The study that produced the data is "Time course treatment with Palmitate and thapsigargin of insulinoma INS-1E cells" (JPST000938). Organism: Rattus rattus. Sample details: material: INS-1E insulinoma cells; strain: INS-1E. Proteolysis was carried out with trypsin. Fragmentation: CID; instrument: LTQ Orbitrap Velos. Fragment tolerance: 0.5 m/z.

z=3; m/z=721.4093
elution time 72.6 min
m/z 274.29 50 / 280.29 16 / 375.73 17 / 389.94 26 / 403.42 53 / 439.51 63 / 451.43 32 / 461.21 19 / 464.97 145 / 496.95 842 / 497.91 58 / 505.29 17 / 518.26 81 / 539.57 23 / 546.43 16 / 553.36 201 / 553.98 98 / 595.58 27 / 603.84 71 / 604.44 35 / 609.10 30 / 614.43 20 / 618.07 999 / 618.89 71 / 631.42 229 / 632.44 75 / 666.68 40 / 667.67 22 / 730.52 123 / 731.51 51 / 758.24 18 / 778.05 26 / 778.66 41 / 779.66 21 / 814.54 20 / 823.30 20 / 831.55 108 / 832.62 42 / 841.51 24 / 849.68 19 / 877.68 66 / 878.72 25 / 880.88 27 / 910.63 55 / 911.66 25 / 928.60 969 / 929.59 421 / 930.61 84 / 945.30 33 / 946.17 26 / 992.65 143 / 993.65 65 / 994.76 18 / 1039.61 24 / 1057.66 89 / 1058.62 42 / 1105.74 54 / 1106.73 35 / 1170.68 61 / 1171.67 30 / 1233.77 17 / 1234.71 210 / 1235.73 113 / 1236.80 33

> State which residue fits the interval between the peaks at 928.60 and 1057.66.
The gap is 129.06, which matches glutamate (E), residue mass 129.04.

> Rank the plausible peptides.
[iTRAQ8plex]-RAVFVDLEPTVIDEVR (0.99)

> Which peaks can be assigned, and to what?
y2 at 274.29; y3 at 403.42; y4 at 518.26; y5 at 631.42; y6 at 730.52; y7 at 831.55; y8 at 928.60; y8++ at 464.97; y9 at 1057.66; y10 at 1170.68; b4 at 778.66; b4++ at 389.94; b5 at 877.68; b5++ at 439.51; b6 at 992.65; b6++ at 496.95; b7 at 1105.74; b7++ at 553.36; b8 at 1234.71; b8++ at 618.07; b9++ at 666.68; b12++ at 823.30; b14++ at 945.30; y9-H2O at 1039.61; y5 iso1 at 632.44; y6 iso1 at 731.51; b4 iso1 at 779.66; y7 iso1 at 832.62; b5 iso1 at 878.72; y8 iso1 at 929.59; b6 iso1 at 993.65; y9 iso1 at 1058.62; b7 iso1 at 1106.73; y10 iso1 at 1171.67; b8 iso1 at 1235.73

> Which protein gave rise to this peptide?
Tubulin alpha-1A chain (Tuba1a, P68370, Rattus norvegicus), residues 64 to 79 (other genes whose proteins hold it: 4).

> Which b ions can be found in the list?
b4, b5, b6, b7, b8, b9, b12 and b14.

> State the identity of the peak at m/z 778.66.
Identity of m/z 778.66: b4 - the first 4 residues (RAVF), charge 1+.